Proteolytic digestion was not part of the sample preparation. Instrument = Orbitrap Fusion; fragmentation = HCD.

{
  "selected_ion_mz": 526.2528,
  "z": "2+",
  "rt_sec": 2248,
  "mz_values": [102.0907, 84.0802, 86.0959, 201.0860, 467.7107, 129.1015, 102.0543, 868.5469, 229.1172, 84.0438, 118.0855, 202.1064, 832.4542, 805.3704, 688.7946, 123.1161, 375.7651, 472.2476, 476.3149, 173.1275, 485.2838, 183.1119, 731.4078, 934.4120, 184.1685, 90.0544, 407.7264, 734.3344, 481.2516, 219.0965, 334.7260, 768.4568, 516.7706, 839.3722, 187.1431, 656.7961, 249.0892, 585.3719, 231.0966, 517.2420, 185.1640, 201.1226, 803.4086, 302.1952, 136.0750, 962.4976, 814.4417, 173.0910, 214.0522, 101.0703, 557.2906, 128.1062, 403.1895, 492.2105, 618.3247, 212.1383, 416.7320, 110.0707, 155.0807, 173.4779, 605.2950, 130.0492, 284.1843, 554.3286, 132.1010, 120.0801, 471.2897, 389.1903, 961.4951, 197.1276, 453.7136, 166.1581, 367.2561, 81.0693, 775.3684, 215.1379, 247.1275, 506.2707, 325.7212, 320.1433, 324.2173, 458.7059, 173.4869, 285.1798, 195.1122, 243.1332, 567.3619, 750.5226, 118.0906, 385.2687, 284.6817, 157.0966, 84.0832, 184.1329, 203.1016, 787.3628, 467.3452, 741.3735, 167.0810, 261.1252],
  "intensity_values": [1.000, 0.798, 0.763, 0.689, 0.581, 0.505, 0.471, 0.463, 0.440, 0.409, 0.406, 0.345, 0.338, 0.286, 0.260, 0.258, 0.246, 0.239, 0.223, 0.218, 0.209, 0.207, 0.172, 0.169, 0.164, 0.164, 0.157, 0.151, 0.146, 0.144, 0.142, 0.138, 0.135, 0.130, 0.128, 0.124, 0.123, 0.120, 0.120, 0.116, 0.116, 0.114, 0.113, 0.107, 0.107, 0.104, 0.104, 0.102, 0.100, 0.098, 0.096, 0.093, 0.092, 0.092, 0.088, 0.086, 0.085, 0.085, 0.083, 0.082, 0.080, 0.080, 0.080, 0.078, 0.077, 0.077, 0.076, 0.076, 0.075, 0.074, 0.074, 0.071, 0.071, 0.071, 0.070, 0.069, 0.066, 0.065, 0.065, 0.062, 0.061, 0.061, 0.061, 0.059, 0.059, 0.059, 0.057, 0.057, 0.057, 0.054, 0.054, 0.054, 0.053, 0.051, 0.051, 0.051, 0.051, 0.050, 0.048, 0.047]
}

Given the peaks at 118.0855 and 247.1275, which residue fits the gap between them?
Delta = 129.0420; match: glutamate (E) (residue mass 129.0426).

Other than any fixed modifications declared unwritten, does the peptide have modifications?
Yes, as follows: oxidation on M2.

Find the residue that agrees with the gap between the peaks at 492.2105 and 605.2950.
The distance between the peaks is 113.0845, which fits the residue mass of leucine or isoleucine (L/I), 113.0841.

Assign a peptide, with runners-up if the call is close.
TM(+15.99)KDLEAEV (firm)

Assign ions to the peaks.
[(84.04, "immonium E-H2O"), (84.08, "immonium K-NH3"), (86.10, "immonium L/I"), (102.05, "immonium E"), (118.09, "y1"), (229.12, "y2-H2O"), (247.13, "y2"), (249.09, "b2"), (403.19, "b7++"), (458.71, "b8-H2O++"), (467.71, "b8++"), (492.21, "b4"), (517.24, "p-H2O++"), (605.30, "b5"), (734.33, "b6"), (741.37, "b7-CH4SO"), (787.36, "b7-H2O"), (803.41, "y7"), (805.37, "b7"), (934.41, "b8")]
Likely also present: KTIQM(+15.99)LTEA, charge 2, m/z 525.78; its peaks: y1 90.05, y2 219.10, y3 320.14, b4 471.29, b5 618.32, b6 731.41, b7 832.45, b8 961.50